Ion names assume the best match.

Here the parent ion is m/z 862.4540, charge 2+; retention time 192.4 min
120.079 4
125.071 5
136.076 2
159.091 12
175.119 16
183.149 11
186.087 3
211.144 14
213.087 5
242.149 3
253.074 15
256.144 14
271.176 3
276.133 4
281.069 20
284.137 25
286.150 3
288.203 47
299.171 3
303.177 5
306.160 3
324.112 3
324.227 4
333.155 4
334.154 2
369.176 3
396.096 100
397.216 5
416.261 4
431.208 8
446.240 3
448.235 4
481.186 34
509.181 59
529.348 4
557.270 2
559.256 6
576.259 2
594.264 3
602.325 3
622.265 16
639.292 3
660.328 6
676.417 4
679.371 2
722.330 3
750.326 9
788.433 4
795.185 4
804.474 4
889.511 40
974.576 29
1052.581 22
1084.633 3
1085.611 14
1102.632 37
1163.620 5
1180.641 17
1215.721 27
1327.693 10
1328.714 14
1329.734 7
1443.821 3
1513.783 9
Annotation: {"175.119": "y1 +R", "303.177": "y2 +Q", "416.261": "y3 +I", "529.348": "y4 +L", "676.417": "y5 +F", "804.474": "y6 +Q", "974.576": "y8 +IG", "1102.632": "y9 +Q", "1215.721": "y10 +L", "1443.821": "y12 +DL", "281.069": "b2 +C[Pyro-carbamidomethyl]H", "396.096": "b3 +D", "509.181": "b4 +L", "622.265": "b5 +L", "750.326": "b6 +Q", "286.150": "y2-17", "1085.611": "y9-17", "253.074": "a2", "481.186": "a4", "722.330": "a6", "186.087": "int GQ", "242.149": "int LQ", "276.133": "int QF", "299.171": "int QIG", "333.155": "int GQF", "446.240": "int IGQF", "120.079": "imm(F)"}
Rank 1: C[Pyro-carbamidomethyl]HDLLQIGQFLIQR
Estimated probability: 75%

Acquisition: Sampled organism(s): Schistosoma mansoni. Conditions of this sample: material: male head; time: adult, 45 days after mouse infection; sex: male. Protease used: trypsin.